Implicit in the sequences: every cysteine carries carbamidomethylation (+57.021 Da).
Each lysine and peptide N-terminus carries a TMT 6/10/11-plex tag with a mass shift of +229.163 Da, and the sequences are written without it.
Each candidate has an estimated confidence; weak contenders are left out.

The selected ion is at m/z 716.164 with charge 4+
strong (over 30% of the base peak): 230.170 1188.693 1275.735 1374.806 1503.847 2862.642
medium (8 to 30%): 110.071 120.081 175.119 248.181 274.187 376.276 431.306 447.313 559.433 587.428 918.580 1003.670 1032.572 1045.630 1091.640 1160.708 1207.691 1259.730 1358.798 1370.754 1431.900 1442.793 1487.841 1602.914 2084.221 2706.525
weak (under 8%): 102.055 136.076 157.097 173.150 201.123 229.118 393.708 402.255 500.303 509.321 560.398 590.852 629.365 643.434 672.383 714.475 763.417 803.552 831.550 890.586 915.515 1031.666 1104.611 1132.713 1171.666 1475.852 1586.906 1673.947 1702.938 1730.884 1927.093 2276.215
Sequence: KPFSIEDVEVAPPKAYEVR (99%)
PTMs: only the fixed ones; Calculated monoisotopic mass: 2860.6307 Da; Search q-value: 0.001; Protein: All-trans-retinol dehydrogenase [NAD(+)] ADH1B (ADH1B, P00325); Protein positions: 20-38; Precursor neutral mass: 2860.627 Da
Annotation: 102.055 -> imm E | 120.081 -> imm F | 136.076 -> imm Y | 175.119 -> y1 | 201.123 -> internal SI | 229.118 -> internal VE | 230.170 -> whole tag | 274.187 -> y2 | 559.433 -> a1 | 587.428 -> b1 | 629.365 -> b7-H2O²⁺ | 803.552 -> a3 | 831.550 -> b3 | 890.586 -> a4 | 915.515 -> internal PPKAYE | 918.580 -> b4 | 1003.670 -> a5 | 1031.666 -> b5 | 1091.640 -> y7 | 1132.713 -> a6 | 1160.708 -> b6 | 1171.666 -> y8-NH3 | 1188.693 -> y8 | 1259.730 -> y9 | 1275.735 -> b7 | 1358.798 -> y10 | 1374.806 -> b8 | 1475.852 -> a9 | 1487.841 -> y11 | 1503.847 -> b9 | 1586.906 -> y12 | 1602.914 -> b10 | 1673.947 -> b11

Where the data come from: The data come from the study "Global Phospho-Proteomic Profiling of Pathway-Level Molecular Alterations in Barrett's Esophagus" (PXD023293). The sample under study is from Homo sapiens. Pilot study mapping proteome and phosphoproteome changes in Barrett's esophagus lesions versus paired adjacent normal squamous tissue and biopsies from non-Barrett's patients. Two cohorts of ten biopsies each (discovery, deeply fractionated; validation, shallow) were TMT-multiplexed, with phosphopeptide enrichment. Digestion was done with trypsin. The instrument used was Q Exactive HF-X. Processing: isotope clusters collapsed and converted to charge 1; other peaks left as measured.